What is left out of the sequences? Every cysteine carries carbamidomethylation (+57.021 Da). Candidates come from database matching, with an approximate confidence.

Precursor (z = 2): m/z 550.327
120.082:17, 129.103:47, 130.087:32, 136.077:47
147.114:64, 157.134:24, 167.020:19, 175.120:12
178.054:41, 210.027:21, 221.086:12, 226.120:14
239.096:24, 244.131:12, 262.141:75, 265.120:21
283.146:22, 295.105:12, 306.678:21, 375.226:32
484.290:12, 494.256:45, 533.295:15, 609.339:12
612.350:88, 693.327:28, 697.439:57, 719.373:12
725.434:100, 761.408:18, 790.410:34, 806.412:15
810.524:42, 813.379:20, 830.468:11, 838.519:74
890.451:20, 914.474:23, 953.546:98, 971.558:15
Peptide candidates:
* IRDVQILDK | near certain, 99%
Theoretical neutral mass: 1098.6397 Da | Cleavages seen: 6 of 8 | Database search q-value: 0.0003 | Observed mass: 1098.639 Da
What each peak is: 129.103 [y1-H2O], 130.087 [y1-NH3], 147.114 [y1], 244.131 [y2-H2O], 262.141 [y2], 306.678 [b5^2], 375.226 [y3], 484.290 [b4], 612.350 [b5], 697.439 [a6], 725.434 [b6], 810.524 [a7], 830.468 [y7], 838.519 [b7], 953.546 [b8]

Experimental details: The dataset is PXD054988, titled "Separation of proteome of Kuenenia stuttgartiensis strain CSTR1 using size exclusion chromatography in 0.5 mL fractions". The sample was taken from Candidatus Kuenenia stuttgartensis. The proteins were cleaved with trypsin. MS instrument: Orbitrap Fusion | fragmentation: HCD.